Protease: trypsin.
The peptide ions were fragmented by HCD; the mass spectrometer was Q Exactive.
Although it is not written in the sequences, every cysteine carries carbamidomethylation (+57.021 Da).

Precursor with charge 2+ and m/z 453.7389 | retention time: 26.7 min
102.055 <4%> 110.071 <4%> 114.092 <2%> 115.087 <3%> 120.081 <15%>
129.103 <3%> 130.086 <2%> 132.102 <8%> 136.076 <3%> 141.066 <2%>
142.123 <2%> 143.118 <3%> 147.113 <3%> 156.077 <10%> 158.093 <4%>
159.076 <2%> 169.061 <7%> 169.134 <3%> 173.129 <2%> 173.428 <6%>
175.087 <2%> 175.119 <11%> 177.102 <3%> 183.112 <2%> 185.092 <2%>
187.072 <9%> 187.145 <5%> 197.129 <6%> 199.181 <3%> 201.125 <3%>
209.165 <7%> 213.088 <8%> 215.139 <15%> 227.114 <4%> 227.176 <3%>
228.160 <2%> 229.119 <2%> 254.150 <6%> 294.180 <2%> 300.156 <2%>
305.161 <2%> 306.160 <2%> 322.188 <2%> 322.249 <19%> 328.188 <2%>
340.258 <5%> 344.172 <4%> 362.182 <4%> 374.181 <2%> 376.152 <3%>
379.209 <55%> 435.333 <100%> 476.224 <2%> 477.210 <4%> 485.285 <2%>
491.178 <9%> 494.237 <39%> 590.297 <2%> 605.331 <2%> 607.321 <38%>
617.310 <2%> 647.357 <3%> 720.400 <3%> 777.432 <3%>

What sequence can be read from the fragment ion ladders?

The 2+ precursor at m/z 453.7389 corresponds to a neutral mass of 905.463 Da.

y series | from C-terminus | start H2O + H+ (19.018):
y1 175.119: +156.101 = R
y2 322.188: +147.069 = F
y3 379.209: +57.021 = G
y4 494.237: +115.028 = D
y5 607.321: +113.084 = L/I
y6 720.400: +113.079 = L/I
y7 777.432: +57.032 = G
End of the y ladder to MH+: 129.04 = E

b series (read from the N-terminus; start 1.007, a proton):
b? 187.072: +186.065 = possibly W, or A + D, or E + G (order not shown)
b? 300.156: +113.084 = L/I

EGILDGFR is the matched peptide, and its calculated mass is 905.461 Da. Telling L from I takes more than these masses.

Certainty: very high, 99%
Peaks accounted for: y1 at 175.119; y2 at 322.188; y3 at 379.209; y4 at 494.237; y5 at 607.321; y6 at 720.400; y7 at 777.432; b2 at 187.072; b3 at 300.156; y1-NH3 at 158.093; y2-NH3 at 305.161; y3-NH3 at 362.182; y4-H2O at 476.224; y4-NH3 at 477.210; y5-NH3 at 590.297; b2-H2O at 169.061; a1 at 102.055; a2 at 159.076; int(IL-CO) at 199.181; int(LD-CO) at 201.125; int(IL) at 227.176; int(LD) at 229.119; imm F at 120.081